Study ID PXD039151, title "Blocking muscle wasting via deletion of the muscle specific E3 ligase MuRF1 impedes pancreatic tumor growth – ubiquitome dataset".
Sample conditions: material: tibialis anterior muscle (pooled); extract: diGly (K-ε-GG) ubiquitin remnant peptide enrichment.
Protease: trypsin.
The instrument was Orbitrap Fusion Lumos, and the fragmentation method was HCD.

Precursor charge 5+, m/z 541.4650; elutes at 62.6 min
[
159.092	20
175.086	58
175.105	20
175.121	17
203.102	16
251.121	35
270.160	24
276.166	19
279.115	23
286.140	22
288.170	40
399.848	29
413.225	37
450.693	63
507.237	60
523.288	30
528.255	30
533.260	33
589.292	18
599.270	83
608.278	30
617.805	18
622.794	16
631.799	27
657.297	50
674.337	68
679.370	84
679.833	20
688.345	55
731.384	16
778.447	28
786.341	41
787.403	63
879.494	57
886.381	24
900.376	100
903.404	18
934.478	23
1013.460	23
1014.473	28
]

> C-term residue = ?
Arginine [R].

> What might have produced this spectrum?
GIWHNYDKTFLIW(+15.99)INEEDHTR
Posterior probability: 90%

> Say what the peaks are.
900.376 [y7] | 599.270 [y9-18^2+] | 450.693 [y7^2+] | 507.237 [y8^2+] | 688.345 [b11^2+] | 657.297 [y5] | 786.341 [y6] | 413.225 [y3] | 528.255 [y4] | 608.278 [y9^2+] | 1014.473 [b8] | 631.799 [b10^2+] | 886.381 [b7] | 1013.460 [y8] | 679.833 [b11-17^2+] | 159.092 [W immonium] | 276.166 [y2] | 175.121 [y1] | 622.794 [b10-18^2+]